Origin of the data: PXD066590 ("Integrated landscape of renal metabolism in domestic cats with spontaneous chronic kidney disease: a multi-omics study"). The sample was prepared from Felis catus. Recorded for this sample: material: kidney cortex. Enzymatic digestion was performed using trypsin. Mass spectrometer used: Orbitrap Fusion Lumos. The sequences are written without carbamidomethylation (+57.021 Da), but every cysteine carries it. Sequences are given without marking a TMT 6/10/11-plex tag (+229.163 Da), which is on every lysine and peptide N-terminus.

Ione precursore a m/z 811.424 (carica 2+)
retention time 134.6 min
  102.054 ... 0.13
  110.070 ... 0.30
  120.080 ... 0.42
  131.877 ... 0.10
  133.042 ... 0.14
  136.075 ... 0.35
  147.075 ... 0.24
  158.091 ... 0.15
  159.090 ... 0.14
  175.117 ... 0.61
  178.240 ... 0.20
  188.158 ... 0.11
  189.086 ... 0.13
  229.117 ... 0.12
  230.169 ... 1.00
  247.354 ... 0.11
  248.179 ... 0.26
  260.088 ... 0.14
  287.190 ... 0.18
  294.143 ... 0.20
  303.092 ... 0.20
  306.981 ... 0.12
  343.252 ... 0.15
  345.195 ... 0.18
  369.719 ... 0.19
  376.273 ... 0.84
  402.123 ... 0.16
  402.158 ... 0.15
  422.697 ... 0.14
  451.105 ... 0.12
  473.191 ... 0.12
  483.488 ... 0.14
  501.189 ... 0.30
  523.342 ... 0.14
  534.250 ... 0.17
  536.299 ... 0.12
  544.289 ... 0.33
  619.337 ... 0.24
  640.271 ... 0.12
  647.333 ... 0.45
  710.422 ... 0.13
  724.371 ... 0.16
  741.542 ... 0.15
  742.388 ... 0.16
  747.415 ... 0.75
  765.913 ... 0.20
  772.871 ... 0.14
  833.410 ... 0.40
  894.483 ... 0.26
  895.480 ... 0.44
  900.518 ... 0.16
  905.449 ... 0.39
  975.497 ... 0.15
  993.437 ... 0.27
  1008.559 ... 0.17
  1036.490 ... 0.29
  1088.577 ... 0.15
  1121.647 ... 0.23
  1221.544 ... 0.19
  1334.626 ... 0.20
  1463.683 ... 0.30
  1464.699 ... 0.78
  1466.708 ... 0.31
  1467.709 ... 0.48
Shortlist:
- GCSLWCVELIR, probability 99%
Modifications: only the fixed ones | Calculated mass: 1620.8319 Da | Matched intensity: 28% | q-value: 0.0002 | Protein: Queuosine 5'-phosphate N-glycosylase/hydrolase (C9orf64, A0ABI7WK26) | Location: 280-290 | Protein's organism: Felis catus | Measured neutral mass: 1620.833 Da | Residues the ladder does not order: C2-S3, V7-E8
Fragment annotation: Imm-E = 102.054, Imm-C(cam) = 133.042, y1-NH3 = 158.091, Imm-W = 159.090, y1 = 175.117, cleaved tag = 230.169, b1 = 287.190, b3 = 534.250, a4 = 619.337, b4 = 647.333, b5 = 833.410, y7 = 975.497, b6 = 993.437, y8 = 1088.577, b8 = 1221.544, b9 = 1334.626